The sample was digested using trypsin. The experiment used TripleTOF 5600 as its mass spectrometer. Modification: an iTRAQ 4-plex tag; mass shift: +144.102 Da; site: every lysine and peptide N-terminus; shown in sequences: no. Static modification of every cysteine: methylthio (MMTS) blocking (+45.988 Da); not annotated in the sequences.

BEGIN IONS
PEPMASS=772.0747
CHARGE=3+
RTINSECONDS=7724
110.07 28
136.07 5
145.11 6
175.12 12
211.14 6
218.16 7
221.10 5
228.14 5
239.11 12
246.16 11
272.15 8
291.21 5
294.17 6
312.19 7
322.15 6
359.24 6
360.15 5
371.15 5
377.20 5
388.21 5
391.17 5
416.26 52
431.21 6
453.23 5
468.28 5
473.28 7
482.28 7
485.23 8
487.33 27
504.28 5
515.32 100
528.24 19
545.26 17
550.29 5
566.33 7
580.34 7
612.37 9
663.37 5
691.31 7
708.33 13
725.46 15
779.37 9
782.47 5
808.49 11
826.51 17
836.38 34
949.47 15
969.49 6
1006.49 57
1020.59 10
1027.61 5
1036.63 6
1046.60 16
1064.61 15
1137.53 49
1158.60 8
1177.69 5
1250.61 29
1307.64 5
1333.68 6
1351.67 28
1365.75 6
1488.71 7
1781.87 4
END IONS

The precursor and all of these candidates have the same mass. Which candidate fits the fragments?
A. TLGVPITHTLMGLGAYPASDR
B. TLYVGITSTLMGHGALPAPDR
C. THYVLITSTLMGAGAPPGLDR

Answer: A
Looking at matched b and y ions, we get 19 for A, 3 for B and 2 for C.

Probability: 99%
Ions assigned: 110.07 is H immonium, 136.07 is Y immonium, 145.11 is tag ion, 175.12 is y1, 218.16 is a1, 221.10 is internal TH-18, 239.11 is internal TH, 246.16 is b1, 312.19 is internal PIT, 359.24 is b2, 360.15 is y3-17, 416.26 is b3, 473.28 is b8-18(2+), 482.28 is b8(2+), 487.33 is a4, 515.32 is b4, 528.24 is y5-17, 545.26 is y5, 580.34 is b10-18(2+), 612.37 is b5, 691.31 is y6-17, 708.33 is y6, 725.46 is b6, 779.37 is y7, 808.49 is b7-18, 826.51 is b7, 836.38 is y8, 949.47 is y9, 969.49 is y19-18(2+), 1006.49 is y10, 1036.63 is a9, 1046.60 is b9-18, 1064.61 is b9, 1137.53 is y11, 1177.69 is b10, 1250.61 is y12, 1351.67 is y13, 1365.75 is b12, 1488.71 is y14, 1781.87 is y17-18